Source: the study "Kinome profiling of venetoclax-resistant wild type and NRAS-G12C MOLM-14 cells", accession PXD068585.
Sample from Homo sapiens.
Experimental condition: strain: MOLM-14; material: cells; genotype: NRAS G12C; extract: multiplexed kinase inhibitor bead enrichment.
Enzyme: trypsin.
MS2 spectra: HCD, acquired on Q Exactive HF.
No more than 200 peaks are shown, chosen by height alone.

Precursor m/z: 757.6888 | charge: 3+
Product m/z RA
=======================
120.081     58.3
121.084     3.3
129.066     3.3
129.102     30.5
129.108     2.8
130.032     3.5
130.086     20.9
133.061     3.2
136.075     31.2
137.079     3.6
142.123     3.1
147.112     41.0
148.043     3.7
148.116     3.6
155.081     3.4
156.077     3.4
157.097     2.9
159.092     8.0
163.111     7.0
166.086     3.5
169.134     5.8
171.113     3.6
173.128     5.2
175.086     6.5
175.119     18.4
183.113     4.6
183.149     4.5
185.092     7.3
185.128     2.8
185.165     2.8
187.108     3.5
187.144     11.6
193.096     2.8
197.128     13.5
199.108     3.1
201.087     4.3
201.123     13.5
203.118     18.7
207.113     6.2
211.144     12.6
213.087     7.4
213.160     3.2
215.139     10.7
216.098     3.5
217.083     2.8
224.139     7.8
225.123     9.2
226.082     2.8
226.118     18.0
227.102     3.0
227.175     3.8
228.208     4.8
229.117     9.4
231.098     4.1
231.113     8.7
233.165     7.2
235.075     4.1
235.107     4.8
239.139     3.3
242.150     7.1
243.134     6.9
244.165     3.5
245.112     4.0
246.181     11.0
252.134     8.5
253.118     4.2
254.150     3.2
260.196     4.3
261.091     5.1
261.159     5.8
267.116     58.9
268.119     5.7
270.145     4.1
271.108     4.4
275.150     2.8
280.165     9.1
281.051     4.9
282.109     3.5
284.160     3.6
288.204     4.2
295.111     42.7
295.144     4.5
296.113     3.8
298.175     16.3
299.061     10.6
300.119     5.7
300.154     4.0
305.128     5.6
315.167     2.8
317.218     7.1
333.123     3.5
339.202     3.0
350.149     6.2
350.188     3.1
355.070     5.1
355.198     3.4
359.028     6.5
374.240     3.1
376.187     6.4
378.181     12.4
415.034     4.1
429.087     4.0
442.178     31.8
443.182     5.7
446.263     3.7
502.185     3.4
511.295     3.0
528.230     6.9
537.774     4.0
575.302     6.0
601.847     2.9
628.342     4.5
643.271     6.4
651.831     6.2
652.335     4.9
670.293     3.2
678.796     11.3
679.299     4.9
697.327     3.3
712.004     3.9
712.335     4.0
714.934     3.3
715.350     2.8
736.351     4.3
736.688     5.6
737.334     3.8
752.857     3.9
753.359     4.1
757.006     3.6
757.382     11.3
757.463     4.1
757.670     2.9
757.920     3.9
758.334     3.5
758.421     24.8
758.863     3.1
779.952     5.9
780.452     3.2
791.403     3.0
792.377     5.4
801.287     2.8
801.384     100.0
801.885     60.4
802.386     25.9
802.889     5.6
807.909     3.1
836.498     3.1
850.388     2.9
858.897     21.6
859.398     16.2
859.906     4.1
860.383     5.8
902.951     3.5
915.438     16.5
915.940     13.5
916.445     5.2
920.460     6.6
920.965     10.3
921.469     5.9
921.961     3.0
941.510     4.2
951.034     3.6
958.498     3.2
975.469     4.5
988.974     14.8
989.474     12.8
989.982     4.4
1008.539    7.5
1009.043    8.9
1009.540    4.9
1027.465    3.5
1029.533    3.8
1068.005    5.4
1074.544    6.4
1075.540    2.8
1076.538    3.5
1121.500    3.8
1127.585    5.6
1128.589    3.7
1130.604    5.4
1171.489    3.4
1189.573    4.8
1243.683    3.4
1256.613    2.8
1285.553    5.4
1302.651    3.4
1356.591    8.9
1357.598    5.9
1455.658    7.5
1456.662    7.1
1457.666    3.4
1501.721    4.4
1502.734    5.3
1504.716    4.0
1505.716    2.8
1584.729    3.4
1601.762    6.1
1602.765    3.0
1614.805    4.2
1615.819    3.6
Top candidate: M[+15.9949]FFLDPSDLDVERDEEAVK
Confidence in the match: 99%
Could also be: none
Intensity explained: 53%
Taxon: Homo sapiens
Neutral mass: 2270.045 Da
Residues the ladder does not order: M1-F2, S7-D8, E12-D14
Fragment ions: y(1) 147.112, y(2) 246.181, y(3) 317.218, y(4) 446.263, y(5) 575.302, y(8) 975.469, y(9) 1074.544, y(9)^2 537.774, y(10) 1189.573, y(11) 1302.651, y(11)^2 651.831, y(13) 1504.716, y(13)^2 752.857, y(14) 1601.762, y(14)^2 801.384, y(15)^2 858.897, y(16)^2 915.438, y(17)^2 988.974, b(2) 295.111, b(3) 442.178, b(5) 670.293, y(1)-H2O 129.102, y(1)-NH3 130.086, y(14)-NH3 1584.729, y(14)-H2O^2 792.377, y(15)-NH3^2 850.388, b(2)-CH4SO 231.113, b(3)-CH4SO 378.181, a(2) 267.116, precursor-CH4SO^3 736.351, internal-PS-CO 157.097, internal-AV 171.113, internal-PS 185.092, internal-EA 201.087, internal-LD-CO 201.123, internal-DP 213.087, internal-LD 229.117, internal-FL-CO 233.165, internal-FL 261.159, internal-DPS-H2O 282.109, internal-FF 295.144, internal-DPS 300.119, internal-EAV 300.154, internal-FLD 376.187, internal-PSDLD 528.230, immonium F 120.081, immonium F+i 121.084, y(1)+i 148.116, a(2)+i 268.119, b(2)+i 296.113, b(3)+i 443.182, y(11)^2+i 652.335, precursor-CH4SO^3+i 736.688, y(13)^2+i 753.359, y(14)^2+i 801.885, y(14)^2+2i 802.386, y(14)^2+3i 802.889, y(15)^2+i 859.398, y(15)^2+2i 859.906, y(16)^2+i 915.940, y(16)^2+2i 916.445, y(17)^2+i 989.474, y(17)^2+2i 989.982, y(9)+i 1075.540, y(9)+2i 1076.538, y(13)+i 1505.716, y(14)+i 1602.765